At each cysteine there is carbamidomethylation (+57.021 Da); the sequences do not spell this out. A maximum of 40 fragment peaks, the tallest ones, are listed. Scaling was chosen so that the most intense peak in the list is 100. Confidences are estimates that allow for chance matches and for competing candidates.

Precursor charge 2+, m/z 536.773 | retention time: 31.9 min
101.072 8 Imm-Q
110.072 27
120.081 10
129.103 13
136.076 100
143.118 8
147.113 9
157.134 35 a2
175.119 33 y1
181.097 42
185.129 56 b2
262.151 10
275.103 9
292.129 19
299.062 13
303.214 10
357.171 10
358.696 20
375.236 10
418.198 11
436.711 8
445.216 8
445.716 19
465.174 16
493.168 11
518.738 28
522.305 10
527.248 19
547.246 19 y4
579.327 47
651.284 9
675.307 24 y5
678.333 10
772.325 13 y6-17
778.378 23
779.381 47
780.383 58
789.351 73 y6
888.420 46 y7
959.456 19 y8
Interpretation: LAVNQENER
Match confidence: 99%
Modified residues: none | Theoretical neutral mass: 1071.5309 Da | Bond coverage: 6 of 8 | Protein match: Alpha-actinin-2 (ACTN2, P35609) | Position in protein: 273-281 | Organism: Homo sapiens | Termini: one end was not made by the enzyme | Residues the ladder does not order: E6-E8

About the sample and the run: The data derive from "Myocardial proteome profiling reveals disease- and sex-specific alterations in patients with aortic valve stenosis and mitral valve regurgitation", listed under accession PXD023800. The biological material was derived from Homo sapiens. Conditions of this sample: run type: pooled QC; method: Q Exactive HF-X, label-free data-dependent acquisition, unfractionated. Proteins were subjected to digestion with trypsin. Fragmented using HCD.